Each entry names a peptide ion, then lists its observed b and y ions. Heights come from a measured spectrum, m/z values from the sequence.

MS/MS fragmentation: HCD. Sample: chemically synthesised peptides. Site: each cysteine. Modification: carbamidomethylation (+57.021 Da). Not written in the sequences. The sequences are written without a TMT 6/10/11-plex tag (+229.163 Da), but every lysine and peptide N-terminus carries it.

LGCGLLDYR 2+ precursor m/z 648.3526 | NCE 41
175.119: 25 y_1 | 338.182: 100 y_2 | 343.254: 8 b_1 | 400.276: 5 b_2 | 453.209: 1 y_3 |
560.306: 5 b_3 | 617.328: 19 b_4 | 730.412: 13 b_5 | 736.399: 1 y_6 | 843.496: 4 b_6 |
953.451: 4 y_8 | 958.523: 15 b_7

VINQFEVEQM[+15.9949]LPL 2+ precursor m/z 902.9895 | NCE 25
229.155: 100 y_2 | 342.239: 10 y_3 | 442.323: 4 b_2 | 489.274: 1 y_4 | 556.366: 1 b_3 |
684.424: 5 b_4 | 831.493: 6 b_5 | 960.535: 24 b_6 | 1059.604: 29 b_7 | 1188.646: 17 b_8 |
1316.705: 9 b_9 | 1463.740: 12 b_10 | 1576.824: 28 b_11

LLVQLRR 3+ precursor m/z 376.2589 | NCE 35
166.114: 1 y_2²⁺ | 175.119: 68 y_1 | 222.656: 3 y_3²⁺ | 286.685: 4 y_4²⁺ | 331.220: 3 y_2 |
336.219: 7 y_5²⁺ | 343.254: 91 b_1 | 392.761: 22 y_6²⁺ | 444.304: 5 y_3 | 456.338: 100 b_2 |
476.829: 5 b_6²⁺ | 555.407: 18 b_3 | 572.363: 6 y_4 | 671.431: 6 y_5 | 683.465: 9 b_4 |
784.515: 5 y_6 | 796.549: 3 b_5

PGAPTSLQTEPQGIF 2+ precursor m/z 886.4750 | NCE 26
166.086: 2 y_1 | 455.282: 11 b_3 | 561.303: 67 y_5 | 653.382: 3 b_5 | 690.346: 3 y_6 |
740.414: 4 b_6 | 853.498: 15 b_7 | 981.557: 20 b_8 | 1082.604: 8 b_9 | 1211.647: 100 b_10